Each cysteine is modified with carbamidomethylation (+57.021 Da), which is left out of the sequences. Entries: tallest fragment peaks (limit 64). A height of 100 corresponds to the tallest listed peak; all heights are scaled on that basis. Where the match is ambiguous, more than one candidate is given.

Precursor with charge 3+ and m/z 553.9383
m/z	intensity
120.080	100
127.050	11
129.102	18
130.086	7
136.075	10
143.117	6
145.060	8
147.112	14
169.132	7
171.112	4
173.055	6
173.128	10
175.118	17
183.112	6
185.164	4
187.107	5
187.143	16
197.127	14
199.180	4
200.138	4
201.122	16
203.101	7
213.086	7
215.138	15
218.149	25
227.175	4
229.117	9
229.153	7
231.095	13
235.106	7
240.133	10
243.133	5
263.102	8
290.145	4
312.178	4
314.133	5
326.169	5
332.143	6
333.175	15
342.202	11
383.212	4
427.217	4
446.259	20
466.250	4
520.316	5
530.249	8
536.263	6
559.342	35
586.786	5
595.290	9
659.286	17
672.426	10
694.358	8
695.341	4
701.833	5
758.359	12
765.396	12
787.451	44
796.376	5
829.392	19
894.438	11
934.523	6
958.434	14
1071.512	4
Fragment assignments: 127.05 b2-H2O | 145.06 b2 | 175.12 y1 | 240.13 b3-H2O | 312.18 y2 | 383.21 y3 | 466.25 y4-CH4SO | 530.25 y4 | 536.26 y9²⁺ | 586.79 y10²⁺ | 595.29 y5-CH4SO | 659.29 y5 | 694.36 y6-CH4SO | 701.83 y12²⁺ | 758.36 y6 | 765.40 y7-CH4SO | 829.39 y7 | 894.44 y8-CH4SO | 958.43 y8 | 1071.51 y9
Ranked matches: {"GSLTETLEAVEM[Oxidation]AHR": 0.99}
Formula: C68H114N20O26S
Monoisotopic mass: 1658.7934 Da

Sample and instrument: The protease used was trypsin. Instrument: Q Exactive Plus; fragmentation: HCD.